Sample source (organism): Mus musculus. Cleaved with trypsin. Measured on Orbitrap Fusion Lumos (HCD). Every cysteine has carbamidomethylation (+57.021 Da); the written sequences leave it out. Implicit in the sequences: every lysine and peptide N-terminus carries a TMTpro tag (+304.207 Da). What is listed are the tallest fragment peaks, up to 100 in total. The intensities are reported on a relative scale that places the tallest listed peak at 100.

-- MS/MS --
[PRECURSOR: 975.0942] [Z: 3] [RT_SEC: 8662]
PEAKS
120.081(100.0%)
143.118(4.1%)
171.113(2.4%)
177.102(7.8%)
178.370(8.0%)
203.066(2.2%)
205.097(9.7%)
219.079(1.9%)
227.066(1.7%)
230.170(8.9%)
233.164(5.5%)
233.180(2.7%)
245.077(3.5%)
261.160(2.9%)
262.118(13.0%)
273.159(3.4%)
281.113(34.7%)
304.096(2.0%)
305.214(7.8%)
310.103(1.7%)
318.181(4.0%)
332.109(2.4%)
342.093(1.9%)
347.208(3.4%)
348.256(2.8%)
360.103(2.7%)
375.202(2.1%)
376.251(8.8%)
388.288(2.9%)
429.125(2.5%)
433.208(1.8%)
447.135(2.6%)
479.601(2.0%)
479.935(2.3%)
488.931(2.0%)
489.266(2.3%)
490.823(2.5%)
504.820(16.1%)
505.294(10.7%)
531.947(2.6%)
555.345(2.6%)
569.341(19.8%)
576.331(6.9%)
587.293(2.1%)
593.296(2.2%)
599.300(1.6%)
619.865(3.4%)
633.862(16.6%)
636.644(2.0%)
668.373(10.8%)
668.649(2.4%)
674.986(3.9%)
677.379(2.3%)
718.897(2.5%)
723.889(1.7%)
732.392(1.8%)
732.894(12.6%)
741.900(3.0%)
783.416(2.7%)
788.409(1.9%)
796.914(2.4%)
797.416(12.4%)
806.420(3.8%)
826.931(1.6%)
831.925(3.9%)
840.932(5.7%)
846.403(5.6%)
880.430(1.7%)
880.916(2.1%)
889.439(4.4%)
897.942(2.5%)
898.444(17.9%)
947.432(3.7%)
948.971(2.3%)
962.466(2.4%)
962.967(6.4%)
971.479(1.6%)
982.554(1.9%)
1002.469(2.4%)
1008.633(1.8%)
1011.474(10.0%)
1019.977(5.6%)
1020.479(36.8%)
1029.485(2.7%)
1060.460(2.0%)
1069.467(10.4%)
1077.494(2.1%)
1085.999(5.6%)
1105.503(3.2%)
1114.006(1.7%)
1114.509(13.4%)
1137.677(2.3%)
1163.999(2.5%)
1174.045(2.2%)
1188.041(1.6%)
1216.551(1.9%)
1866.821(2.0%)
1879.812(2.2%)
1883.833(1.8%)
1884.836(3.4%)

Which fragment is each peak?
281.113 (y2 +FD), 376.251 (b1 +A), 505.294 (b2 +E), 576.331 (b3 +A), 1008.633 (b4 +K), 504.820 (b4++), 1137.677 (b5 +E), 569.341 (b5++), 633.862 (b6++ +E), 846.403 (b9++ +S[Phospho]EE), 947.432 (b11++ +SD), 1069.467 (b13++ +ED), 433.208 (y4-H2O), 668.373 (b7-H3PO4++), 732.894 (b8-H3PO4++), 797.416 (b9-H3PO4++), 840.932 (b10-H3PO4++), 880.916 (b10-H2O++), 898.444 (b11-H3PO4++), 962.967 (b12-H3PO4++), 1020.479 (b13-H3PO4++), 1060.460 (b13-H2O++), 1085.999 (b14-H3PO4++), 1114.509 (b15-H3PO4++), 1188.041 (b16-H3PO4++), 1216.551 (b17-H3PO4++), 348.256 (a1), 143.118 (internal-GL-CO), 171.113 (internal-GL), 177.102 (internal-GF-CO), 203.066 (internal-SD), 205.097 (internal-GF), 227.066 (internal-DE-H2O), 233.164 (internal-LF-CO), 245.077 (internal-DE), 261.160 (internal-LF), 262.118 (internal-GFG), 304.096 (internal-DMG), 318.181 (internal-FGL), 332.109 (internal-ESD), 342.093 (internal-DED-H2O), 360.103 (internal-DED), 375.202 (internal-GFGL), 447.135 (internal-SDED), 120.081 (imm F), 305.214 (cleaved tag)

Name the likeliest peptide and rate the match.
1. AEAKEES[Phospho]EESDEDMGFGLFD	0.98

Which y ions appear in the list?
y2.

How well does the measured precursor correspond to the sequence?
From the calculated m/z, 975.0957, an error of -1.5 ppm follows.

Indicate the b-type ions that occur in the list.
b1, b2, b3, b4, b5, b6, b9, b11 and b13.

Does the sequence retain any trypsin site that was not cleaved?
Cleavage was missed after K4, for a total of 1.